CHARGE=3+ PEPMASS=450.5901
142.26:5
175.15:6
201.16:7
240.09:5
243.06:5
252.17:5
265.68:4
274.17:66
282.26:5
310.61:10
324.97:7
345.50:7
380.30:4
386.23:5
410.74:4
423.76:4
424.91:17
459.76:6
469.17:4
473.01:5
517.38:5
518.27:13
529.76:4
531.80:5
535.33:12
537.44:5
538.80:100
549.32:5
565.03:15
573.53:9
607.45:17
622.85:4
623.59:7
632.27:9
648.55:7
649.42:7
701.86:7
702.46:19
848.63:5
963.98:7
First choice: [+27.9949]-LKQHIEAIDVR
Confidence: 0.85
Mods: formylation on the N-terminus | Monoisotopic mass: 1348.7463 Da | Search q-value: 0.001 | Precursor neutral mass: 1348.748 Da
Peak assignments: {"y1": 175.15, "y2": 274.17, "y5": 573.53, "y6": 702.46, "b1": 142.26, "b4": 535.33, "b5": 648.55, "b5 2+": 324.97, "b7": 848.63, "b7 2+": 424.91, "b9 2+": 538.80, "y9-H2O 2+": 531.80, "b4-H2O": 517.38, "b4-NH3": 518.27}

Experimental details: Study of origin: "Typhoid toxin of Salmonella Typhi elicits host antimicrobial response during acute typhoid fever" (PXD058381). In terms of species, the sample is from Homo sapiens. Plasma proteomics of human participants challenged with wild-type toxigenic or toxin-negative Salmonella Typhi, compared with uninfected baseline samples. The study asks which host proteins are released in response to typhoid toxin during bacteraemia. The sample: material: blood plasma, immunodepleted of 14 abundant proteins. The sample was digested using trypsin. Acquisition: CID on LTQ Orbitrap Elite. Low-resolution MS/MS; allow 0.5 m/z on fragment masses.